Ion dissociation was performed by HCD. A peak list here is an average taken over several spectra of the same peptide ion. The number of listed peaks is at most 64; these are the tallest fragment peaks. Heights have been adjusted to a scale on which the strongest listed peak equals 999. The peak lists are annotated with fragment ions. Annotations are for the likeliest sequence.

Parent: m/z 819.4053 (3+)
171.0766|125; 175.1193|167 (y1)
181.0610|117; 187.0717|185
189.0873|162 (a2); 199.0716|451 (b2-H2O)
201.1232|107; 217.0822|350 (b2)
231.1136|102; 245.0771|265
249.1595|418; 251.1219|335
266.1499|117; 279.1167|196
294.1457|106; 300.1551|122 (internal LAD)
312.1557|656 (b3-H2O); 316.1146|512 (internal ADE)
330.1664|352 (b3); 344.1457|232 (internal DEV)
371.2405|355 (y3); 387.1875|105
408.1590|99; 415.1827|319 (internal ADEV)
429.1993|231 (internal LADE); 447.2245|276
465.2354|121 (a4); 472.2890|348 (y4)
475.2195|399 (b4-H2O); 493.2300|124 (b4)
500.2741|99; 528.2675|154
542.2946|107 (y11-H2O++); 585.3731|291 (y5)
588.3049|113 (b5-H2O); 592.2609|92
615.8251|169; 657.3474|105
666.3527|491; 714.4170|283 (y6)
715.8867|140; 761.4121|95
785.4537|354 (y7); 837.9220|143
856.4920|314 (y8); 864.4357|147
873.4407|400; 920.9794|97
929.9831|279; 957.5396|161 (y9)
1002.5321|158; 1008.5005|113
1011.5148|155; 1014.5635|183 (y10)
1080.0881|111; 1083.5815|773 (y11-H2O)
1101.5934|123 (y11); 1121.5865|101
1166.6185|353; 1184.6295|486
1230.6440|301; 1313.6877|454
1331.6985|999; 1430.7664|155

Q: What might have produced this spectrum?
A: ESLYLADEVFM(cam)SGTAAEITPVR [good, 85%] / ESLYLADE(cam)VFMSGTAAEITPVR [speculative, 10%] / ESLYLAD(cam)EVFMSGTAAEITPVR [speculative, 5%]

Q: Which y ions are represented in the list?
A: y1, y3, y4, y5, y6, y7, y8, y9, y10 and y11.